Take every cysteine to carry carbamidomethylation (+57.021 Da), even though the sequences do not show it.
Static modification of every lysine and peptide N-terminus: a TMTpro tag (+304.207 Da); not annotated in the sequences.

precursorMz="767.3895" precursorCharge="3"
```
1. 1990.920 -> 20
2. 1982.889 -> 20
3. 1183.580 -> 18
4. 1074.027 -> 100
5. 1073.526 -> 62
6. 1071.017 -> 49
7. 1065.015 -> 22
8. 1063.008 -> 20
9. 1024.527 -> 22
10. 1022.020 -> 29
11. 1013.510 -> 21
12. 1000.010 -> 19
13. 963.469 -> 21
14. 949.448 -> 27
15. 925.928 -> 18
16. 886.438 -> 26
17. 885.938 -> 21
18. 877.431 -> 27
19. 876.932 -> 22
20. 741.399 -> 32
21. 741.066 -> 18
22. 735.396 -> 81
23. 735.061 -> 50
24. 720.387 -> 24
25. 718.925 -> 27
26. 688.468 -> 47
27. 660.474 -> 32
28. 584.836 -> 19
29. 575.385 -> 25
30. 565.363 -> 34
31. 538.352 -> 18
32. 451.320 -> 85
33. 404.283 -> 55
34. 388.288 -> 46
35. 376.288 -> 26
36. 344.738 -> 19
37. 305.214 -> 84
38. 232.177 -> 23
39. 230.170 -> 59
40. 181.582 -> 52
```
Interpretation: VSNGGEDEVSNGREDK - tentative, 60%
Neutral mass: 2299.147 Da
Identified fragments:
```
1. 1990.920 -> 20 <?>
2. 1982.889 -> 20 <?>
3. 1183.580 -> 18 <?>
4. 1074.027 -> 100 <?>
5. 1073.526 -> 62 <?>
6. 1071.017 -> 49 <?>
7. 1065.015 -> 22 <?>
8. 1063.008 -> 20 <?>
9. 1024.527 -> 22 <?>
10. 1022.020 -> 29 <?>
11. 1013.510 -> 21 <?>
12. 1000.010 -> 19 <?>
13. 963.469 -> 21 <b7>
14. 949.448 -> 27 <?>
15. 925.928 -> 18 <?>
16. 886.438 -> 26 <?>
17. 885.938 -> 21 <?>
18. 877.431 -> 27 <?>
19. 876.932 -> 22 <?>
20. 741.399 -> 32 <?>
21. 741.066 -> 18 <?>
22. 735.396 -> 81 <?>
23. 735.061 -> 50 <?>
24. 720.387 -> 24 <?>
25. 718.925 -> 27 <?>
26. 688.468 -> 47 <?>
27. 660.474 -> 32 <?>
28. 584.836 -> 19 <?>
29. 575.385 -> 25 <?>
30. 565.363 -> 34 <?>
31. 538.352 -> 18 <?>
32. 451.320 -> 85 <y1>
33. 404.283 -> 55 <b1>
34. 388.288 -> 46 <?>
35. 376.288 -> 26 <a1>
36. 344.738 -> 19 <?>
37. 305.214 -> 84 <whole tag>
38. 232.177 -> 23 <?>
39. 230.170 -> 59 <?>
40. 181.582 -> 52 <?>
```

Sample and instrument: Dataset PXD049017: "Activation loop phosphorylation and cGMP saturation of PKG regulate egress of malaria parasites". Sample origin: Plasmodium falciparum 3D7. The sample: strain: 3D7; material: schizonts; treatment: compound 2 for 2 h then washout for 15 min; extract: phosphopeptides (SMOAC TiO2 and Fe-NTA), high pH reversed-phase fraction; tmt mix: PKG-GFP control, pkg T695A and pkg T695E lines (rapamycin treated), 3 biological x 2 technical replicates; fraction: 4. The sample was digested using trypsin. MS instrument: Orbitrap Eclipse | fragmentation: HCD.